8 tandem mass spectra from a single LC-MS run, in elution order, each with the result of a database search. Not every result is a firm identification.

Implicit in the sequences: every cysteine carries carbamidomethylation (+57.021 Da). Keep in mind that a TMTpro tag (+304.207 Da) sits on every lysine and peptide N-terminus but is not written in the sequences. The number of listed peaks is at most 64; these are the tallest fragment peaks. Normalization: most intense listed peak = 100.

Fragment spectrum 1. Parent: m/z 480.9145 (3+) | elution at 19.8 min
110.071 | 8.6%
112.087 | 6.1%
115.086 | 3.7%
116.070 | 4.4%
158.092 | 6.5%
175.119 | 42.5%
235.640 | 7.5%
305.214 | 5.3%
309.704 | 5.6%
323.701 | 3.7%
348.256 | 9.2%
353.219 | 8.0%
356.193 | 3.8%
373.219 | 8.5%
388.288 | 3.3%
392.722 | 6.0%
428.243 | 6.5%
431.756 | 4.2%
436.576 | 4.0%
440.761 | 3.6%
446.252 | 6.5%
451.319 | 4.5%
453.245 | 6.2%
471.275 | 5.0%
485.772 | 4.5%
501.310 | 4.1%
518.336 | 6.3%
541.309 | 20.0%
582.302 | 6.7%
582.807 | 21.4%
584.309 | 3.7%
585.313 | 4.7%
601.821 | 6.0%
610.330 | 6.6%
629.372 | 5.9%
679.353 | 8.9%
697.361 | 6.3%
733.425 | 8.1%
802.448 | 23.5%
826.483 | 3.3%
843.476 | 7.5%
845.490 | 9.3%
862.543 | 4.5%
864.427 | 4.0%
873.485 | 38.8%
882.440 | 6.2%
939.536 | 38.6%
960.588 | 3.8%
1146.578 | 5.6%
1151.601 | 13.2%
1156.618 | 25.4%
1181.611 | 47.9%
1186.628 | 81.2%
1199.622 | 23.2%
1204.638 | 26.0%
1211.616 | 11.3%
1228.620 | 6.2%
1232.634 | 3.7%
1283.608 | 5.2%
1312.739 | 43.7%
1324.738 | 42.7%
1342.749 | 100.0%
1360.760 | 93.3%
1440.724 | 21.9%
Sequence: RGQSS[Phospho]APPTR [0.98]
PTMs: phosphorylation on S5 | Matched intensity: 25% | Source protein: MAP6 domain containing 1 (Map6d1, A0ABK0L8G5) | Location: 97-106 | Residues whose order the peaks leave open: R1-G2, P8-T9
Peak assignments: 112.087 (imm R-NH3), 158.092 (y1-NH3), 175.119 (y1), 235.640 (y4 2+), 305.214 (tag ion), 323.701 (b3 2+), 356.193 (y3-NH3), 373.219 (y3), 453.245 (y4-NH3), 485.772 (b7-H3PO4 2+), 501.310 (b2-NH3), 518.336 (b2), 541.309 (y5), 610.330 (y6-H3PO4), 629.372 (b3-NH3), 697.361 (y7-H3PO4), 733.425 (b4), 802.448 (b5-H3PO4), 873.485 (b6-H3PO4), 882.440 (y9-H3PO4), 1440.724 (precursor)

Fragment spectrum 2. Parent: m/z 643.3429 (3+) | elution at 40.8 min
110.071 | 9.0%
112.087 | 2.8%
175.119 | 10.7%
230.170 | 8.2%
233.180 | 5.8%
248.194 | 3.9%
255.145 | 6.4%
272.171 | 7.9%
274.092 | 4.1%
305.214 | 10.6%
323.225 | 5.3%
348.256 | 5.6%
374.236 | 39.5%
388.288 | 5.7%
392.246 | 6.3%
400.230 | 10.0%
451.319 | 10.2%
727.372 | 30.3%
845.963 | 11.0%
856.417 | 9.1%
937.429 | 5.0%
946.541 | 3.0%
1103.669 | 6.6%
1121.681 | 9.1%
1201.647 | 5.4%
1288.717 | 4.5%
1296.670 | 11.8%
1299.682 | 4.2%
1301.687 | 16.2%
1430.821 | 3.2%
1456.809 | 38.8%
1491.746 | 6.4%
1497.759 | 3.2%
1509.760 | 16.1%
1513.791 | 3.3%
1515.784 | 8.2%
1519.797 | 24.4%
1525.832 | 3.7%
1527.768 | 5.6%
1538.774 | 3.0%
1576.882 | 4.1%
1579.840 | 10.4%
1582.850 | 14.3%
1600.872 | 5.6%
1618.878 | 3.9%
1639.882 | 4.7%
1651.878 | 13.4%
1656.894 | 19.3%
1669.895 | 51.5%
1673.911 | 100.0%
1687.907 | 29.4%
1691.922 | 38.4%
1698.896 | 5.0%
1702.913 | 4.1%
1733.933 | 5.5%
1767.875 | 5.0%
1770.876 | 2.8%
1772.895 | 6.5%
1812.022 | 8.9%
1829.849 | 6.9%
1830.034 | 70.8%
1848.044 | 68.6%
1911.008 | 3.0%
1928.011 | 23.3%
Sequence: S[Phospho]PAKEPTEQPR [0.90]
PTMs: phosphorylation on S1 | Matched intensity: 19% | Source protein: Spen family transcriptional repressor (Spen, F1M816) | Location: 2026-2036 | Residues whose order the peaks leave open: P2-A3, P6-E8
Peak assignments: 112.087 (imm R-NH3), 175.119 (y1), 255.145 (y2-NH3), 272.171 (y2), 305.214 (tag ion), 400.230 (y3), 727.372 (y6), 856.417 (y7), 1103.669 (b5-H3PO4), 1201.647 (b5), 1288.717 (y8), 1430.821 (b8-H3PO4), 1456.809 (y10), 1928.011 (precursor)

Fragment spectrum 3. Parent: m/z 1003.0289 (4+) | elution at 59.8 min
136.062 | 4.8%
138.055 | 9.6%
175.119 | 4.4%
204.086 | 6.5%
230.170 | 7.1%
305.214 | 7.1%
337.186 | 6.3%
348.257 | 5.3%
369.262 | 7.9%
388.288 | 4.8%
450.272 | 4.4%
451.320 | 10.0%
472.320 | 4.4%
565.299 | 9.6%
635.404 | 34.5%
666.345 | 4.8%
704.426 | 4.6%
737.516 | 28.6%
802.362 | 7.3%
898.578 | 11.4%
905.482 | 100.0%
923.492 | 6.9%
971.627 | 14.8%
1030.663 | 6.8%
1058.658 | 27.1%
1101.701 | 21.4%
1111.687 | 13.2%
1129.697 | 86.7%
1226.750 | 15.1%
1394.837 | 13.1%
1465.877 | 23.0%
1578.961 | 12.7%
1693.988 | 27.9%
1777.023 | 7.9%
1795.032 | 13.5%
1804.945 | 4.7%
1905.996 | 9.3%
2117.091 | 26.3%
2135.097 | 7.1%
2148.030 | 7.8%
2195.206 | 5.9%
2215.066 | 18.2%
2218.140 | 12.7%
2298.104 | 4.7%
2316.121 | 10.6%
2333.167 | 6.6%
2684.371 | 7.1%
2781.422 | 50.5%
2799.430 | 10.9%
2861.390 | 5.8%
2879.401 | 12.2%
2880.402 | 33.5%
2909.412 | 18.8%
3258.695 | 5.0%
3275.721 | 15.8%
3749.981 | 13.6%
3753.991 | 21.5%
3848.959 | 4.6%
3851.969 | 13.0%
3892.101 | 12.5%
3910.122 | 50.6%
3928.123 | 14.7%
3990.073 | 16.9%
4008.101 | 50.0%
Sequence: KPHSAPPAAIDTPNTGQGSSQTALRDS[Phospho]PSK [0.85]; KPHSAPPAAIDTPNTGQGS[Phospho]SQTALRDSPSK [0.05]; KPHSAPPAAIDTPNTGQGSS[Phospho]QTALRDSPSK [0.05]
These differ only in where the modification sits.
PTMs: phosphorylation on S27 | Matched intensity: 50% | Residues whose order the peaks leave open: P2-H3, P7-A8, P13-S27, P28-S29
Peak assignments for the first candidate: 305.214 (tag ion), 337.186 (int. APPA), 369.262 (b1 2+), 450.272 (int. PPAAI), 451.320 (y1), 565.299 (int. PPAAID), 635.404 (y3), 704.426 (y4-H3PO4), 737.516 (b1), 971.627 (b3), 1030.663 (a4), 1058.658 (b4), 1101.701 (a5), 1111.687 (b5-H2O), 1129.697 (b5), 1226.750 (b6), 1394.837 (b8), 1465.877 (b9), 1578.961 (b10), 1693.988 (b11), 1777.023 (b12-H2O), 1795.032 (b12), 1804.945 (y15-H3PO4), 1905.996 (y16-H3PO4), 2117.091 (y18-H3PO4), 2215.066 (y18), 2218.140 (y19-H3PO4), 2298.104 (y19-H2O), 2316.121 (y19), 2333.167 (y20-H3PO4), 2880.402 (y25)

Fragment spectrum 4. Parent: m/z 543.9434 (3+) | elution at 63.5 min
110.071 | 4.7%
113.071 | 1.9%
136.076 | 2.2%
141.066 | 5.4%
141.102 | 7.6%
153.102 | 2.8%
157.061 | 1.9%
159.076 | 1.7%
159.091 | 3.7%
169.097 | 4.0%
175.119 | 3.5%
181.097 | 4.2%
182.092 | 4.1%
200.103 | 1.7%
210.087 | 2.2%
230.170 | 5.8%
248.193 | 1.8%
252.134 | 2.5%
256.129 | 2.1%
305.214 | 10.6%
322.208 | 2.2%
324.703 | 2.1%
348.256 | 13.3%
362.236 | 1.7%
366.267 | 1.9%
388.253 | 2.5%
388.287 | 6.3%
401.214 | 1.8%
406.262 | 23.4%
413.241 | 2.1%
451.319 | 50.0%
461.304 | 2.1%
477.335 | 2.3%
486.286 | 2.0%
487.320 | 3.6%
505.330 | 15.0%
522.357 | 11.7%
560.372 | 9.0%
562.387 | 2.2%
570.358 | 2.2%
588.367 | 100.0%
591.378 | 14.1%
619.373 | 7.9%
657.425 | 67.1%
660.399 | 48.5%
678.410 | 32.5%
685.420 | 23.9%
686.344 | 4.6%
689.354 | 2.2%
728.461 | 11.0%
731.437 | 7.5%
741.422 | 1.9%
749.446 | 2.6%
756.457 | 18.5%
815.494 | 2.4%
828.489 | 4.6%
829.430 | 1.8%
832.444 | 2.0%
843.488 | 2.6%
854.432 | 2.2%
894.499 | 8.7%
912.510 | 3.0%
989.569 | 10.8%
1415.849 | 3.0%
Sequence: TVT[Phospho]PASS[Phospho]AK [0.99]
PTMs: phosphorylation on T3 and phosphorylation on S7 | Matched intensity: 55% | Source protein: Dihydropyrimidinase-related protein 2 (Dpysl2, P47942) | Location: 512-520 | Residues whose order the peaks leave open: P4-A5
Peak assignments: 141.066 (int. AS-H2O), 141.102 (int. PA-CO), 159.076 (int. AS), 169.097 (int. PA), 256.129 (int. PAS), 305.214 (tag ion), 406.262 (b1), 451.319 (y1), 477.335 (a2), 487.320 (b2-H2O), 505.330 (b2), 522.357 (y2), 588.367 (b3-H3PO4), 591.378 (y3-H3PO4), 678.410 (y4-H3PO4), 685.420 (b4-H3PO4), 686.344 (b3), 689.354 (y3), 749.446 (y5-H3PO4), 756.457 (b5-H3PO4), 843.488 (b6-H3PO4), 854.432 (b5)

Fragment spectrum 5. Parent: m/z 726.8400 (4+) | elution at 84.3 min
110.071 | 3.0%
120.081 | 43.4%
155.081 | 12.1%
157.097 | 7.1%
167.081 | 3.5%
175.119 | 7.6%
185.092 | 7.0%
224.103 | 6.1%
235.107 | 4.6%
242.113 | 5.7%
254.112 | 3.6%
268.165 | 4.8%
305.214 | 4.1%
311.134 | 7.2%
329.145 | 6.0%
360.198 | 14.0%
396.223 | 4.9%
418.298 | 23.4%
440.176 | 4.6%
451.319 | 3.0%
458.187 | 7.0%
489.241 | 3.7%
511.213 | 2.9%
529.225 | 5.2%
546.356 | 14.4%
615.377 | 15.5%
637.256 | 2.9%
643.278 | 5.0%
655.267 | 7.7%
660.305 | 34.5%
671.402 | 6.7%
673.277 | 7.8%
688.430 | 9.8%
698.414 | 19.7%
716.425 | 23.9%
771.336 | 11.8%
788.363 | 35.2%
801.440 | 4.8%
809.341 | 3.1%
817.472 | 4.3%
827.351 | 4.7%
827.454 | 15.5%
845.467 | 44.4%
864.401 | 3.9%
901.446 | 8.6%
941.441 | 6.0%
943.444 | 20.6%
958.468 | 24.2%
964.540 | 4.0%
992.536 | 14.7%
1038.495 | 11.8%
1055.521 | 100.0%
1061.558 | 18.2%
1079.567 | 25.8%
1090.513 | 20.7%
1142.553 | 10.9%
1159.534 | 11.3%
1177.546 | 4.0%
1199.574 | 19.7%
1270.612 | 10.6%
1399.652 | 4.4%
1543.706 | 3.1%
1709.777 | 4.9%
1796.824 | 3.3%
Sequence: LQS[Phospho]TEFSPSGSEAGSPGLQNGEGQR [0.90]; LQST[Phospho]EFSPSGSEAGSPGLQNGEGQR [0.10]
These differ only in where the modification sits.
PTMs: phosphorylation on S3 | Matched intensity: 83% | Source protein: Dematin actin binding protein (Dmtn, A0A8I6AT61) | Location: 301-325 | Residues whose order the peaks leave open: S3-E5, P8-S9, G10-S11, N20-G21, G23-Q24
Peak assignments for the first candidate: 120.081 (imm F), 155.081 (int. PG), 157.097 (int. SP-CO), 167.081 (int. SP-H2O), 175.119 (y1), 185.092 (int. SP), 224.103 (int. PSG-H2O), 235.107 (int. FS), 242.113 (int. PSG), 268.165 (int. PGL), 305.214 (tag ion), 329.145 (int. SPSG), 360.198 (y3), 396.223 (int. PGLQ), 418.298 (b1), 458.187 (int. PSGSE), 489.241 (y4), 529.225 (int. PSGSEA), 546.356 (b2), 615.377 (b3-H3PO4), 643.278 (y6-NH3), 660.305 (y6), 716.425 (b4-H3PO4), 771.336 (y7-NH3), 788.363 (y7), 845.467 (b5-H3PO4), 864.401 (y18 2+), 901.446 (y8), 941.441 (y9-NH3), 943.444 (b5), 958.468 (y9), 992.536 (b6-H3PO4), 1038.495 (y10-NH3), 1055.521 (y10), 1079.567 (b7-H3PO4), 1090.513 (b6), 1142.553 (y11), 1159.534 (b7-H2O), 1177.546 (b7), 1199.574 (y12), 1270.612 (y13), 1399.652 (y14), 1543.706 (y16), 1709.777 (y18-H2O), 1796.824 (y19-H2O)

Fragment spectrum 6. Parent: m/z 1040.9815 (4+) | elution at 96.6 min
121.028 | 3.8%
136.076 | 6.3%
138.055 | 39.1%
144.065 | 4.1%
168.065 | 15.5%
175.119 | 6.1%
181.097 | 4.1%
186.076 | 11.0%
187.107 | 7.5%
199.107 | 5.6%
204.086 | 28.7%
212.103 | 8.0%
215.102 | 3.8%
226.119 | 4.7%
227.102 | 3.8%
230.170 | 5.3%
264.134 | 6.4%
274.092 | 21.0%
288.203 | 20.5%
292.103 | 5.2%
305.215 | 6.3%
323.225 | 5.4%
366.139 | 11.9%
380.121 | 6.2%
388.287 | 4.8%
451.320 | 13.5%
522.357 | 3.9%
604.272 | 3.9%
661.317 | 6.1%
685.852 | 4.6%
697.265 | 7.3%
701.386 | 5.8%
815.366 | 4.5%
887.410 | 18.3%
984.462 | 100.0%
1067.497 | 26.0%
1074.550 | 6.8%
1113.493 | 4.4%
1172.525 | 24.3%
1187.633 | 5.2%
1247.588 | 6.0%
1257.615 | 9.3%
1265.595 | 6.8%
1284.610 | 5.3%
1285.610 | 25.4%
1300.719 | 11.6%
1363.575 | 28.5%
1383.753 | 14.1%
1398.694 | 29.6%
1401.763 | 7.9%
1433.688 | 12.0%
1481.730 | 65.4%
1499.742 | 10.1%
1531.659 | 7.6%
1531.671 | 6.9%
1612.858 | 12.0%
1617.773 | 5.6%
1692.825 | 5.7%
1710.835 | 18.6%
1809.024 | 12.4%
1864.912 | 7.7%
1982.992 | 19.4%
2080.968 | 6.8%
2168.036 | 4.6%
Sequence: RGS[Phospho]ETEQLLTPNPGYGTQAGTSPAPTT[Phospho]PPEEEDLR [0.45]; RGSET[Phospho]EQLLTPNPGYGTQAGTSPAPTT[Phospho]PPEEEDLR [0.40]
These differ only in where the modification sits.
Source protein: Mucolipin TRP cation channel 1 (Mcoln1, D3ZRF9) | Location: 8-42
Peak assignments for the first candidate: 136.076 (imm Y), 175.119 (y1), 181.097 (int. TP-H2O), 199.107 (int. TP), 212.103 (int. PN), 227.102 (int. PE), 288.203 (y2), 305.215 (tag ion), 380.121 (int. PTT[Phospho]), 604.272 (int. PGYGTQ), 661.317 (y5), 697.265 (int. PPEEED), 701.386 (b10-H3PO4 2+), 887.410 (y7), 984.462 (y8), 1067.497 (y9-H3PO4), 1074.550 (b7-H3PO4), 1172.525 (b7), 1187.633 (b8-H3PO4), 1257.615 (a8), 1265.595 (y11-H3PO4), 1285.610 (b8), 1300.719 (b9-H3PO4), 1363.575 (y11), 1398.694 (b9), 1401.763 (b10-H3PO4), 1433.688 (y13-H3PO4), 1481.730 (b10-H2O), 1499.742 (b10), 1531.671 (y13), 1612.858 (b12-H3PO4), 1692.825 (b12-H2O), 1710.835 (b12), 1864.912 (b14), 2168.036 (b17-H2O)

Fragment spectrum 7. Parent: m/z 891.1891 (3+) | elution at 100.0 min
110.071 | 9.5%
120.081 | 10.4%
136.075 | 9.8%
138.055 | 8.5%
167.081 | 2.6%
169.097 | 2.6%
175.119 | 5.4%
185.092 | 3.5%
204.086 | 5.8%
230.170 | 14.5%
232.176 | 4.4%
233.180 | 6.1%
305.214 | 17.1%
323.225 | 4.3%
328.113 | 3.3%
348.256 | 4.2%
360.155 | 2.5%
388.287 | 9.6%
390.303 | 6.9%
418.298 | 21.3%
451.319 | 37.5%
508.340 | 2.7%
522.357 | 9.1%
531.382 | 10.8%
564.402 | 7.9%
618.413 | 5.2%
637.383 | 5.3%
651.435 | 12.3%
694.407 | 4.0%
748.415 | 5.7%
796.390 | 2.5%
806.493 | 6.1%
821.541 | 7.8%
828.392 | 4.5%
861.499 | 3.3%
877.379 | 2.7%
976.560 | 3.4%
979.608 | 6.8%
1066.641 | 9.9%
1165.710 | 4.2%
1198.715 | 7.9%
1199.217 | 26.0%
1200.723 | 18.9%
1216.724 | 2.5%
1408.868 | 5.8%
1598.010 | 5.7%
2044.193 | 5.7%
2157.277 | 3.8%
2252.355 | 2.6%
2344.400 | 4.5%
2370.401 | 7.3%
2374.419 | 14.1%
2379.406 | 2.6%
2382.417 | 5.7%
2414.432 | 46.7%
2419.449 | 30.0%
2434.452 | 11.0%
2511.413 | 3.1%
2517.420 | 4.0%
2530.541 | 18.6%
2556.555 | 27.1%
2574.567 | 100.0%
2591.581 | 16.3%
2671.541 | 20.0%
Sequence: ILSSTTS[Phospho]KVSSAGLSLK [0.60]; ILSSTT[Phospho]SKVSSAGLSLK [0.30]
These differ only in where the modification sits.
Source protein: Alpha-internexin (Ina, P23565) | Location: 431-447
Peak assignments for the first candidate: 305.214 (tag ion), 390.303 (a1), 418.298 (b1), 451.319 (y1), 531.382 (b2), 564.402 (y2), 618.413 (b3), 651.435 (y3), 806.493 (b5), 821.541 (y5), 976.560 (b7-H3PO4), 979.608 (y7), 1066.641 (y8), 1165.710 (y9), 1408.868 (b8-H3PO4), 1598.010 (y10), 2671.541 (precursor)

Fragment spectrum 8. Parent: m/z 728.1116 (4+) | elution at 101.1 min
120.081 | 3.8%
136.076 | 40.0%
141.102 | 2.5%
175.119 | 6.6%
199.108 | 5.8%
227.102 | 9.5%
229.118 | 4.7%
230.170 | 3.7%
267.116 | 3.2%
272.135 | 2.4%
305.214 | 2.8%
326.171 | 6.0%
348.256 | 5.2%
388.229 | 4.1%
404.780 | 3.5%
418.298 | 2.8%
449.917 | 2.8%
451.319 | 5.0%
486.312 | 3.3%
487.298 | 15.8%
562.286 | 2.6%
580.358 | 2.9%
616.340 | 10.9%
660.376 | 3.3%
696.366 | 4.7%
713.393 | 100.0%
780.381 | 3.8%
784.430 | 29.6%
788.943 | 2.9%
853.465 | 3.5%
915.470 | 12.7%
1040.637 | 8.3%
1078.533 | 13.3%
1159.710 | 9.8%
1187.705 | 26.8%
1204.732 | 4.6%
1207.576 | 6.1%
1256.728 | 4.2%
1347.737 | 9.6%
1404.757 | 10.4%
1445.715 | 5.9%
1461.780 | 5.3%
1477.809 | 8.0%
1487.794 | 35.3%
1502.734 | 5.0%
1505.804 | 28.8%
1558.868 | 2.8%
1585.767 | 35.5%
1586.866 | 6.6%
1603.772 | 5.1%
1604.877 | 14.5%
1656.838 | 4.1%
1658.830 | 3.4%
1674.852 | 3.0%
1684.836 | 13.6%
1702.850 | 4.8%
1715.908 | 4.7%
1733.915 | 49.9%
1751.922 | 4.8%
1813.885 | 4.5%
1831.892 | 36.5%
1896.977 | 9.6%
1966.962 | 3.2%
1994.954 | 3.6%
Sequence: KAYS[Phospho]FCGTVEYMAPEVVNR [0.99]
PTMs: phosphorylation on S4 | Matched intensity: 80% | Residues whose order the peaks leave open: K1-A2, S4-C6, V17-N18
Peak assignments: 120.081 (imm F), 136.076 (imm Y), 175.119 (y1), 199.108 (int. PE-CO), 227.102 (int. PE), 229.118 (int. VE), 272.135 (y2-NH3), 305.214 (tag ion), 326.171 (int. PEV), 388.229 (y3), 404.780 (b2 2+), 486.312 (b3 2+), 487.298 (y4), 616.340 (y5), 696.366 (y6-NH3), 713.393 (y6), 784.430 (y7), 915.470 (y8), 1040.637 (b4-H3PO4), 1078.533 (y9), 1187.705 (b5-H3PO4), 1207.576 (y10), 1347.737 (b6-H3PO4), 1404.757 (b7-H3PO4), 1445.715 (b6), 1502.734 (b7), 1505.804 (b8-H3PO4), 1585.767 (b8-H2O), 1603.772 (b8), 1604.877 (b9-H3PO4), 1674.852 (a9), 1684.836 (b9-H2O), 1702.850 (b9), 1733.915 (b10-H3PO4), 1813.885 (b10-H2O), 1831.892 (b10), 1896.977 (b11-H3PO4), 1966.962 (a11), 1994.954 (b11)

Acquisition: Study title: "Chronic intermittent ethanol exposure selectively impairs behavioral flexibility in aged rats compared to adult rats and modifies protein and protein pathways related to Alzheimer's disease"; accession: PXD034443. In terms of species, the sample is from Rattus norvegicus. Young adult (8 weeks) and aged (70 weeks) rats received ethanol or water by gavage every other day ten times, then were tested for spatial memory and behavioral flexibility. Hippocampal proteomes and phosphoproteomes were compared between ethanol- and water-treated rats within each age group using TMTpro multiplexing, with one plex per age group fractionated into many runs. Experimental condition: material: hippocampus; time: aged (70 weeks old at start); extract: phosphopeptide enrichment; tmt mix: ethanol gavage and water gavage rats; fraction: 4. Digestion protease: trypsin. The instrument in this experiment was Q Exactive HF.